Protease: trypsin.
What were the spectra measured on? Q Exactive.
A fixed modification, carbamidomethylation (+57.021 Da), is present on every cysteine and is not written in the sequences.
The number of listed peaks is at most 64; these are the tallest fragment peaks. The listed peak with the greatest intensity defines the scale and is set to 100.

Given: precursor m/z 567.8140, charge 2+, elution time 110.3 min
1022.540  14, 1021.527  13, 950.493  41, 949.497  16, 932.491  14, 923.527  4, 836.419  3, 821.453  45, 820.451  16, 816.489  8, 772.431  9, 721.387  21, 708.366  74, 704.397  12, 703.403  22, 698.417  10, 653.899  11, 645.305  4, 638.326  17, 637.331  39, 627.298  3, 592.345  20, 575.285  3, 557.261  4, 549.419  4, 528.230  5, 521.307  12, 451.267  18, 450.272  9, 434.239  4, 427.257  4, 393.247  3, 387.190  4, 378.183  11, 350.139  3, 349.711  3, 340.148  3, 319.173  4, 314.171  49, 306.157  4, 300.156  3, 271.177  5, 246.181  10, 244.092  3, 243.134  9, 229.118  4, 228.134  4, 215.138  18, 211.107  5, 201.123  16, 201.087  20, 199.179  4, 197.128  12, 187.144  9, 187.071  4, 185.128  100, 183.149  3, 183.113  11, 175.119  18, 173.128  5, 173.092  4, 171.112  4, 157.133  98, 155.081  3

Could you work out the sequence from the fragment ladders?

A precursor at m/z 567.8140 with charge 2+ means a neutral mass of 1133.613 Da.

y series read C-terminus first; origin at water plus a proton (19.018):
y1 175.119: +156.101 = R
y3 451.267: +276.148 = a mass that would fit L/I + Y
y 637.331: +186.064 = a mass that would fit W, or A + D, or E + G
y 708.366: +71.035 = A
y 821.453: +113.087 = L/I
y 950.493: +129.040 = E
y 1021.527: +71.034 = A
Delta mass, final y ion to intact peptide (MH+): 113.09 = L/I

With a proton (1.007) as the starting point, the b ladder from the N-terminus reads:
b2 185.128: +184.121 = a mass that would fit A + L/I
b3 314.171: +129.043 = E
b4 427.257: +113.086 = L/I

Combined: LAELA(186.064 Da)(276.148 Da)R. These steps give only the mass of each gap. Read L as L or I.

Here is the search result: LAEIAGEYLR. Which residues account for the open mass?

- GE: calculated 186.064, observed 186.064
- YL: calculated 276.147, observed 276.148
Total: 1133.608 Da calculated, 1133.613 Da from the precursor.

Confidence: high
Labelled peaks: 157.133 = a2 | 173.092 = int(AE-CO) | 175.119 = y1 | 185.128 = b2 | 187.071 = int(GE) | 201.087 = int(AE) | 215.138 = int(EI-CO) | 243.134 = int(EI) | 271.177 = y2-NH3 | 314.171 = b3 | 319.173 = y5 2+ | 427.257 = b4 | 434.239 = y3-NH3 | 451.267 = y3 | 637.331 = y5 | 708.366 = y6 | 821.453 = y7 | 932.491 = y8-H2O | 950.493 = y8 | 1021.527 = y9